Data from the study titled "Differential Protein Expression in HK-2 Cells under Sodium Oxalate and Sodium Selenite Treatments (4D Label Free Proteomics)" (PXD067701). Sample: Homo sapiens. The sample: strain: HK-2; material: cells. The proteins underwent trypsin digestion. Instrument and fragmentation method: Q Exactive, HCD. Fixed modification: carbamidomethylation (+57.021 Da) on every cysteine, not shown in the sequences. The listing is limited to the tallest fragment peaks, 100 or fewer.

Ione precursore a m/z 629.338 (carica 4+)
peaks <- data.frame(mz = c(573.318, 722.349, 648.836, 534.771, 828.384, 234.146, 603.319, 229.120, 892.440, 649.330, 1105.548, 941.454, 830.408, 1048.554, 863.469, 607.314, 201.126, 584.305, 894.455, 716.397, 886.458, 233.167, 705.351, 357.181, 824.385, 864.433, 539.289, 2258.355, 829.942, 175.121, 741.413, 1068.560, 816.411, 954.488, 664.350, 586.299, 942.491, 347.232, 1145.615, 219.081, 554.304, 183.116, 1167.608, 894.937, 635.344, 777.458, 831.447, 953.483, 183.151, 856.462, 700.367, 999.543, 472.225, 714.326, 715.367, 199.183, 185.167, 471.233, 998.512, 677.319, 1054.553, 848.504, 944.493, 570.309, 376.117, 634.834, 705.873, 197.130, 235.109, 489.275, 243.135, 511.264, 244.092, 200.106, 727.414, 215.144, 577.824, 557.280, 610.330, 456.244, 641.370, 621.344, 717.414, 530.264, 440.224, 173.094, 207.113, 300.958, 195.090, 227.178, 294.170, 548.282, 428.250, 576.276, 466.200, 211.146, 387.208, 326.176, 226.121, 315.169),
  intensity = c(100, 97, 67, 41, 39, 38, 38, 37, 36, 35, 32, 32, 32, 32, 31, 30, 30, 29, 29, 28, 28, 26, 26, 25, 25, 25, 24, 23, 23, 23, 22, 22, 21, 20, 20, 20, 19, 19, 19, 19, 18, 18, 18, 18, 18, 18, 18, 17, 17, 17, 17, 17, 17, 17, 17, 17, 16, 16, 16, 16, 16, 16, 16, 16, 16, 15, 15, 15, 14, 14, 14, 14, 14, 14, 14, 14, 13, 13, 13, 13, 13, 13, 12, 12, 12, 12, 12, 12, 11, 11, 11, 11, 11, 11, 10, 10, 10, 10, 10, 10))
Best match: LGADVTAVEFLGHVGGVGIDMEISK
Assignment confidence: 90%
Theoretical neutral mass: 2513.2836 Da
Intensity explained: 24%
Backbone bonds with an ion: 11 of 24
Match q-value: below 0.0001
Protein: Dihydrolipoyl dehydrogenase, mitochondrial (DLD, P09622)
Observed mass: 2513.323 Da
Residues the ladder does not order: L1-D4, T6-V8, F10-V14, G16-V17, G18-I19, M21-E22, S24-K25
Annotation: y2 (234.146) | internal GAD (244.092) | y3 (347.232) | b4 (357.181) | internal DME (376.117) | a5 (428.250) | b5 (456.244) | internal VEFL (489.275) | b6-H2O (539.289) | y5 (607.314) | b7-H2O (610.330) | y6 (722.349) | y16^2+ (829.942) | b18-H2O^2+ (831.447) | y8 (892.440) | y17^2+ (894.455) | b20^2+ (954.488) | y10 (1048.554) | y11 (1105.548)